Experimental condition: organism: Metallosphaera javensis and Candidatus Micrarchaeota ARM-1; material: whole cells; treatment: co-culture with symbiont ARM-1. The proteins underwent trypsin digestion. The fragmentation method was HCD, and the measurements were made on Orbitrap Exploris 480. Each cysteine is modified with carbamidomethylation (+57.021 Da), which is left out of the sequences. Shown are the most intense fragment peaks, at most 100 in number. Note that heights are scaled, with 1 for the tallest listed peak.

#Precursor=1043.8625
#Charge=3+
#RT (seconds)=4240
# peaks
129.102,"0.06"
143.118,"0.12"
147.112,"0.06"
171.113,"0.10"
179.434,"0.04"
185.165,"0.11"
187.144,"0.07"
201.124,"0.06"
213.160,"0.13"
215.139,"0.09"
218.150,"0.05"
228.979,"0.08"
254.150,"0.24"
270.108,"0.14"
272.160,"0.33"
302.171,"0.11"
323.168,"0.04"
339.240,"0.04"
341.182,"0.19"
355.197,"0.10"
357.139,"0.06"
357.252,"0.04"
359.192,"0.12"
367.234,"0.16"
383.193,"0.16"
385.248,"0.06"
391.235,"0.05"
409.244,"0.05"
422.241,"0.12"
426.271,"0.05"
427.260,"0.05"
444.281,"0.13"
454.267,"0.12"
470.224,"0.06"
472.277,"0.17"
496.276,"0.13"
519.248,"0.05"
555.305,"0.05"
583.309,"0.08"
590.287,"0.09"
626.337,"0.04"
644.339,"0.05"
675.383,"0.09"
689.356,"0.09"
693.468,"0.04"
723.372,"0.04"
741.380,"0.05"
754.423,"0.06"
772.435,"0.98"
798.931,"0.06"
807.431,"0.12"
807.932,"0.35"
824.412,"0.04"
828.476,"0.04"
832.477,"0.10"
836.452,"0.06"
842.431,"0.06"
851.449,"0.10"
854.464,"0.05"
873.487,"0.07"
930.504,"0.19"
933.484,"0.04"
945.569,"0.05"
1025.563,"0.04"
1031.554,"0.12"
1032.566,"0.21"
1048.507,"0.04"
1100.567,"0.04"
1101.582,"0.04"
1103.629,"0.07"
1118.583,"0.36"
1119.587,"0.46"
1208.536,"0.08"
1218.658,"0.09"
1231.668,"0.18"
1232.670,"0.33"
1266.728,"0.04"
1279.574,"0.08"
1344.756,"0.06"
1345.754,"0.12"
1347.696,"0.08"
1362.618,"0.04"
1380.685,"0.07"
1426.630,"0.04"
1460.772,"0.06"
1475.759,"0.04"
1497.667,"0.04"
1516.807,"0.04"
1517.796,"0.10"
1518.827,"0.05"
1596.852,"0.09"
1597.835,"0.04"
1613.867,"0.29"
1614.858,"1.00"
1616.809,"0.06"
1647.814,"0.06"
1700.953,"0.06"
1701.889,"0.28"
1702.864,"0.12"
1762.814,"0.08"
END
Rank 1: KPVIAALN(deam)GVAAGGGLELAM(ox)ACDMIVAGESAR - 0.70
Identified fragments: 519.248 y5 | 590.287 y6 | 689.356 y7 | 693.468 b7 | 933.484 y9 | 1048.507 y10 | 1208.536 y11 | 1279.574 y12 | 1362.618 y13-CH4SO | 1426.630 y13 | 1497.667 y14